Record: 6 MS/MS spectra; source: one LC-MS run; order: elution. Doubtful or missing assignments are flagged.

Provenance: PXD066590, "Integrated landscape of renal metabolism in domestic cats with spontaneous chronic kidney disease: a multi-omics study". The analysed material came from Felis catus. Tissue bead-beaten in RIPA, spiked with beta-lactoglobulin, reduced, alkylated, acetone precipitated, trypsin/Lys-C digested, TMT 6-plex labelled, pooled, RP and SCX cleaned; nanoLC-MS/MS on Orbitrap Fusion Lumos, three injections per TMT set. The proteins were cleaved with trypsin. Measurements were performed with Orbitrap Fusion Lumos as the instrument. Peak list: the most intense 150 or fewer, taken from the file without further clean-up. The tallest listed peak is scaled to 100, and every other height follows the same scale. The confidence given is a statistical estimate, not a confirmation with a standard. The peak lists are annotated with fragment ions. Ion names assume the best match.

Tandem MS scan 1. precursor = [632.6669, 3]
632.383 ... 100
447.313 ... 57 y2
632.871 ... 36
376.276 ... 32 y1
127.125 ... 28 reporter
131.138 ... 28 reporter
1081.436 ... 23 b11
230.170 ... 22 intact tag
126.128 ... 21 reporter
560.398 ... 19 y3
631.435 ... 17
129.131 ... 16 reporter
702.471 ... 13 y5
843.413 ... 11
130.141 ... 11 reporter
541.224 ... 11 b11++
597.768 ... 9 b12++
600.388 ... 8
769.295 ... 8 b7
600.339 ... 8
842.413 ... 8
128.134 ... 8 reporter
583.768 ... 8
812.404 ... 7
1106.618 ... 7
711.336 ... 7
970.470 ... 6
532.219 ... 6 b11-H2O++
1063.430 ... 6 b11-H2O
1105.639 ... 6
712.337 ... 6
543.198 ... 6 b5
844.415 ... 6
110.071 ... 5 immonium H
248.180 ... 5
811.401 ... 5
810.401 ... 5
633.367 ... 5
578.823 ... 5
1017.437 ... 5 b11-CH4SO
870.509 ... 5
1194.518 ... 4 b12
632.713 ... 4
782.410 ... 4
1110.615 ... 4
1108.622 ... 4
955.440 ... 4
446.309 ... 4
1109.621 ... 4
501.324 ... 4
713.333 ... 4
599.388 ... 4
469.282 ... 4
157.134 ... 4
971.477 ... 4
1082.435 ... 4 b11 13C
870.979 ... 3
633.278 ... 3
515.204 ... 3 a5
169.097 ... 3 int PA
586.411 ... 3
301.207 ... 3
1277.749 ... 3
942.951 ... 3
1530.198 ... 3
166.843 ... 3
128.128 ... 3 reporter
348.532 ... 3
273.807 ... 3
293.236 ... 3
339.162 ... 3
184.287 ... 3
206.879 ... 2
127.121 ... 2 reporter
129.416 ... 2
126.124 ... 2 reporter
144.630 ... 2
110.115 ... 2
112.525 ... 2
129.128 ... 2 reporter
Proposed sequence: SNM[+15.9949]GHPEPASGLAALAK[+229.1629] (good)

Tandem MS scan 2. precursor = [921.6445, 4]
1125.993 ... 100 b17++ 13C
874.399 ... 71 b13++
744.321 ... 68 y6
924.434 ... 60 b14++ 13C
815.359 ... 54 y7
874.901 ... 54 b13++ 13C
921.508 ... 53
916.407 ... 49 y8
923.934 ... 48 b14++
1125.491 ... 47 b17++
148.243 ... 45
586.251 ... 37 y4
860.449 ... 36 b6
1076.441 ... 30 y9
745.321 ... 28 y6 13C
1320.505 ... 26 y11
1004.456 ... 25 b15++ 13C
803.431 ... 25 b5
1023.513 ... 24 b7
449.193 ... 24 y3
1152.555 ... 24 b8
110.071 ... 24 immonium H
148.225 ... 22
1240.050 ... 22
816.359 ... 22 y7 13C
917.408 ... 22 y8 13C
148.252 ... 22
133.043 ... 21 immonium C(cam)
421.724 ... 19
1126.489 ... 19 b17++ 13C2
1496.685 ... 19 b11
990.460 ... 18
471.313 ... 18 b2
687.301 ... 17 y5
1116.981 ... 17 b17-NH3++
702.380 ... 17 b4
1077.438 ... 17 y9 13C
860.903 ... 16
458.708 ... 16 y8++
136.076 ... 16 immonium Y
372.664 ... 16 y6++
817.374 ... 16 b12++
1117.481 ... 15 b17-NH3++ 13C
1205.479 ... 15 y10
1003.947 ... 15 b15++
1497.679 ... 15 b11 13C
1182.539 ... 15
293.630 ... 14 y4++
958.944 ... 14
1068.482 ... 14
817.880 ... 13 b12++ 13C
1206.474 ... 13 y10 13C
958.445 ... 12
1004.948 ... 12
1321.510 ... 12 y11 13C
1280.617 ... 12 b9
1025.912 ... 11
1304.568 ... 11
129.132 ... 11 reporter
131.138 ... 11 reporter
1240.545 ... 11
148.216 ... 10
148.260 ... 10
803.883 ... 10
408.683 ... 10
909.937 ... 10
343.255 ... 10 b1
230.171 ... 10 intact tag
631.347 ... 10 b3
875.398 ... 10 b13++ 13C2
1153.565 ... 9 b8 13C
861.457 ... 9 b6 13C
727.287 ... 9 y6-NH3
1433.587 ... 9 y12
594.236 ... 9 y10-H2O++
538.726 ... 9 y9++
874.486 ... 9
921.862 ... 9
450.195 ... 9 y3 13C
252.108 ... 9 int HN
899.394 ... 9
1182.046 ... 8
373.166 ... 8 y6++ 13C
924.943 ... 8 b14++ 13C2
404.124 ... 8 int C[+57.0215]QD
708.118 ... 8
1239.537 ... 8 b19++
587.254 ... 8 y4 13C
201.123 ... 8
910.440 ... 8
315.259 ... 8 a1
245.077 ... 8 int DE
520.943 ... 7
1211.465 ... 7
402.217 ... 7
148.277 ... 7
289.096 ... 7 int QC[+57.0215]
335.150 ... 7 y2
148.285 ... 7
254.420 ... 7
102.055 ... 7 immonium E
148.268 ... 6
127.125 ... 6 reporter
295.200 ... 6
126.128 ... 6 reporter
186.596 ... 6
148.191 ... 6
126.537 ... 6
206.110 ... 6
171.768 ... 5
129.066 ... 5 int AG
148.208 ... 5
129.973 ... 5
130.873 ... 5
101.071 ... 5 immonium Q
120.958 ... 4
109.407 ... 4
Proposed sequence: [+229.1629]-IQC[+57.0215]ATGYEQSEHNVC[+57.0215]QDIDEC[+57.0215]TAGTHNC[+57.0215]R selected as M+1 (good)

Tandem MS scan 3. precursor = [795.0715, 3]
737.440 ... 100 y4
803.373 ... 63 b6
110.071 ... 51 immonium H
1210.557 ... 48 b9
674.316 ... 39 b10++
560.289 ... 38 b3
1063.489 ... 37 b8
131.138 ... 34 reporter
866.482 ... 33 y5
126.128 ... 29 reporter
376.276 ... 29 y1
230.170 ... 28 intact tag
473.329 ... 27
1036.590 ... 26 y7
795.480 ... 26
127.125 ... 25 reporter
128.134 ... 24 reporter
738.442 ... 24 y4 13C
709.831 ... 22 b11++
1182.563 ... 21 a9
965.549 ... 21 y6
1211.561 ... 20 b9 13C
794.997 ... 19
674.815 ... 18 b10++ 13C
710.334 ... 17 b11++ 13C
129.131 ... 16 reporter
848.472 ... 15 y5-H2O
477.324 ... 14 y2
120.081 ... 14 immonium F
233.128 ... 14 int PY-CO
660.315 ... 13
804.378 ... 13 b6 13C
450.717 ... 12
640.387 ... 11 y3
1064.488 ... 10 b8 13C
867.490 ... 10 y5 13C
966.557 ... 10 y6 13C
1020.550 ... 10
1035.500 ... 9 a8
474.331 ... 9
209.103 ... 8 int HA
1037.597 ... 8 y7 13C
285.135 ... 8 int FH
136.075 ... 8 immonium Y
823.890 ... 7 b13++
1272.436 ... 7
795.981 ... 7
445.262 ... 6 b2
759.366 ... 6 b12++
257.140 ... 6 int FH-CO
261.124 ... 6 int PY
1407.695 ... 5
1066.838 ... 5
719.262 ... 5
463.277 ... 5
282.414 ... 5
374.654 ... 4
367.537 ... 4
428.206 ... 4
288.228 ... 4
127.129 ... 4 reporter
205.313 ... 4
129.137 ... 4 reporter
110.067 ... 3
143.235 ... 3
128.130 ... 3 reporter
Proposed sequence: [+229.1629]-SQN[+0.9840]GGEPYFHAVEPYTK[+229.1629] (firm)

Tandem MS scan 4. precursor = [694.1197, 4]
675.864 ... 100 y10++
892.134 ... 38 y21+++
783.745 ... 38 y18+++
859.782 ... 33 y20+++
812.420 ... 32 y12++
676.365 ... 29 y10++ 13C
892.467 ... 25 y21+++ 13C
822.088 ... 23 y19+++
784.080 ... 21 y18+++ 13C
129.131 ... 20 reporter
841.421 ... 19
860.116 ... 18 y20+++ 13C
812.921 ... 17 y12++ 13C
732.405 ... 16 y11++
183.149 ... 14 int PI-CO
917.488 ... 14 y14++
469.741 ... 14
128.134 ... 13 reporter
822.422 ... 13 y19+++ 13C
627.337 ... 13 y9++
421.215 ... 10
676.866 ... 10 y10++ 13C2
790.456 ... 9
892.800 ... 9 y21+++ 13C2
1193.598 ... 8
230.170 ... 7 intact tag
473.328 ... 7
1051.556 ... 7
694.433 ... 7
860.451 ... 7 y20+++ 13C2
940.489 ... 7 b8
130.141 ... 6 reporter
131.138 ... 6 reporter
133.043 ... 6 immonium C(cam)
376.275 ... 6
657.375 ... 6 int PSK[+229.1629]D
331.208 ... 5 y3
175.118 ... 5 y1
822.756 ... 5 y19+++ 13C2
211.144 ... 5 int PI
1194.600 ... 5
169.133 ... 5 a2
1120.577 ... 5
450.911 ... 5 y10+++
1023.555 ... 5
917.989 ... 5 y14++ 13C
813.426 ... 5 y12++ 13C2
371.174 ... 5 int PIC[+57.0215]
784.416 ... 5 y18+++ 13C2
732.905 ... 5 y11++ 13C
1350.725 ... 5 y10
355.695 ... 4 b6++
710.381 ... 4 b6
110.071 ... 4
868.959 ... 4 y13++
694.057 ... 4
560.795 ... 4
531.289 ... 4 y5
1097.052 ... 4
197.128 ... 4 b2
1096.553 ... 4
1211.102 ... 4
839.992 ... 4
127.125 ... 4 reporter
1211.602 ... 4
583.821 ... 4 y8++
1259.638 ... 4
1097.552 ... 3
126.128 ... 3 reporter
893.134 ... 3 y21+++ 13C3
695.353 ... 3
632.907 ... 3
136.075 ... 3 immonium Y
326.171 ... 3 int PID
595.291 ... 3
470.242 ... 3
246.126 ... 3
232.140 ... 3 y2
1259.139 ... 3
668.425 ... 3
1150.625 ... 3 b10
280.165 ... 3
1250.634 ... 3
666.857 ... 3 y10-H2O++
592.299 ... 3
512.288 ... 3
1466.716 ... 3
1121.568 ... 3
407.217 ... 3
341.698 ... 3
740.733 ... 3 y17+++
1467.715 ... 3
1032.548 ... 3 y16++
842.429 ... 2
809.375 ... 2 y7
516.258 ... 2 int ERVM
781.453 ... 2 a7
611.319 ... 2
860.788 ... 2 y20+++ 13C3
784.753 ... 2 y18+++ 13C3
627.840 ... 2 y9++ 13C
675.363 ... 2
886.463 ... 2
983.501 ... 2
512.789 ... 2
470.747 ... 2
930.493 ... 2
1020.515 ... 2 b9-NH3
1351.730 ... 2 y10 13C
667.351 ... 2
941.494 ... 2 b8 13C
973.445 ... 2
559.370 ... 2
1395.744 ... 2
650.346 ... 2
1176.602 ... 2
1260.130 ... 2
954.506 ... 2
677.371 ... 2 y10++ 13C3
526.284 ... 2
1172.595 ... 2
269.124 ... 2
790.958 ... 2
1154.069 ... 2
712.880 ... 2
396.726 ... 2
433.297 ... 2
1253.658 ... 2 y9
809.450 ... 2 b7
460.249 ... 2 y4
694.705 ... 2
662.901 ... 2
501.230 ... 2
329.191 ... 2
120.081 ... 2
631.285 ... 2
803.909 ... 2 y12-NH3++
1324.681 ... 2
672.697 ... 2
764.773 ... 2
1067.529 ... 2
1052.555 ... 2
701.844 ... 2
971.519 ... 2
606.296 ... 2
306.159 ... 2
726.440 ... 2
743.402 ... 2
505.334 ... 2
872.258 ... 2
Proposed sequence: VPIDERVMPIC[+57.0215]LPSK[+229.1629]DYAEVGR (firm)

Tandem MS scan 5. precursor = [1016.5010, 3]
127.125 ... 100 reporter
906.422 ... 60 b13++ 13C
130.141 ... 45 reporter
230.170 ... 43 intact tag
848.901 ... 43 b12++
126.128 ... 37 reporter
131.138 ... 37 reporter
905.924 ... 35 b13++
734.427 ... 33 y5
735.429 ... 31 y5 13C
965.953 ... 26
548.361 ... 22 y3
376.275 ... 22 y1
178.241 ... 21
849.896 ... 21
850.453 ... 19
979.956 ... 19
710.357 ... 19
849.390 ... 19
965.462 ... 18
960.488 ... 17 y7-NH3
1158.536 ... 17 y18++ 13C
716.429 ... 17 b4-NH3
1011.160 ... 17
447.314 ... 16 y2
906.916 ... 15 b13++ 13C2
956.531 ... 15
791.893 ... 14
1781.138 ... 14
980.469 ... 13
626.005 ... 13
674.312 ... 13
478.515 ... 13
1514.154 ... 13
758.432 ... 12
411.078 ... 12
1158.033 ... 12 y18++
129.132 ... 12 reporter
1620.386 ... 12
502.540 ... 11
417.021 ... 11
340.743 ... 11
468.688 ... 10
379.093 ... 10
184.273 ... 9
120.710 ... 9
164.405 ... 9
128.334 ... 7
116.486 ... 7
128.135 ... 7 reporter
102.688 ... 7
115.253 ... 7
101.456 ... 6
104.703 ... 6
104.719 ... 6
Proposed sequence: [+229.1629]-ISFRPGNQEC[+57.0215]YDNFLQN[+0.9840]GETAK[+229.1629] (speculative)

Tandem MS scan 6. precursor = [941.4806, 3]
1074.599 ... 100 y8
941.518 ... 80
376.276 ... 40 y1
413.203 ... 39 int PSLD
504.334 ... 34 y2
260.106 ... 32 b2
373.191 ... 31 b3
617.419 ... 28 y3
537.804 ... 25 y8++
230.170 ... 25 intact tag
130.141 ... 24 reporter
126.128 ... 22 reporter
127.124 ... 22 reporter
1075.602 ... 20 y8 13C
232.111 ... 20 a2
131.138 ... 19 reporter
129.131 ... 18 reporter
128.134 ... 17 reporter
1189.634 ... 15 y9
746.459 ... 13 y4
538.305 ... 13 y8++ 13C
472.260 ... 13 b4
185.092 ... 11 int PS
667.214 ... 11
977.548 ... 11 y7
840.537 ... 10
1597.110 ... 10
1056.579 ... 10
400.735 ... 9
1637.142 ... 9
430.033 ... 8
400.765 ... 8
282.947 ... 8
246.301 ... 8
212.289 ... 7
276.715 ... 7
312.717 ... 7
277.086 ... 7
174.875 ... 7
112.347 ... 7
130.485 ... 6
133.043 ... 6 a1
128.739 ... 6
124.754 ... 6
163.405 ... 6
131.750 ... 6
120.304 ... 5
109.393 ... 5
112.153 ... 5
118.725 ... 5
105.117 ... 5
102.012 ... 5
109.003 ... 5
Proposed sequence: C[+57.0215]VLVSNLSSTSSTPSLDPGSSELQK[+229.1629] (good)